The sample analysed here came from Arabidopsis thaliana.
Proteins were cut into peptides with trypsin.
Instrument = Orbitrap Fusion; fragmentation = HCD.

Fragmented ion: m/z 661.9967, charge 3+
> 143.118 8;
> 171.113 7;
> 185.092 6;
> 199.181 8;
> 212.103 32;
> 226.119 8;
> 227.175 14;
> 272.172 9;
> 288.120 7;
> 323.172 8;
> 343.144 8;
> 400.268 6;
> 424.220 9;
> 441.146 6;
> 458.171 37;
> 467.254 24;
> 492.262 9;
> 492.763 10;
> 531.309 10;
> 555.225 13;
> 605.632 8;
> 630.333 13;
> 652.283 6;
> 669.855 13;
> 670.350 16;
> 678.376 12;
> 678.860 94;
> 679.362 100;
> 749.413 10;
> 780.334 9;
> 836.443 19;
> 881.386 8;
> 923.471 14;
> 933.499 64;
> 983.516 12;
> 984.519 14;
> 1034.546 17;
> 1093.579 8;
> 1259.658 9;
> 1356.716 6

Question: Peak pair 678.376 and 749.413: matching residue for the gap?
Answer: The spacing comes out at 71.037. That corresponds to alanine (A), residue mass 71.037.

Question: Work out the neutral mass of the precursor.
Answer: M = (m/z − 1.00728) × 3 = 1982.968 Da.

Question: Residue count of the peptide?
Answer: 18 residues in total.

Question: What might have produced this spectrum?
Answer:
1. VAPNMDPPQTPSAFMKPR, almost certain, 99%

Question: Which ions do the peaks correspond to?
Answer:
ion	m/z
y2 +PR	272.172
y3 +K	400.268
y4 +M	531.309
y5 +F	678.376
y6 +A	749.413
y7 +S	836.443
y8 +P	933.499
y8++	467.254
y9 +T	1034.546
y11 +PQ	1259.658
y11++	630.333
y12 +P	1356.716
y12++	678.860
b2 +VA	171.113
y12-H2O++	669.855
y12-NH3++	670.350
a2	143.118
int(PS)	185.092
int(PN)	212.103
int(PQ)	226.119
int(PPQ)	323.172
int(PNM)	343.144
int(PPQT)	424.220
int(PNMD)	458.171
int(PNMDP)	555.225
y12++ 13C	679.362

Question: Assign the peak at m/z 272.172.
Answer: m/z 272.172 is labelled y2, which refers to the last 2 residues (PR), charge 1+.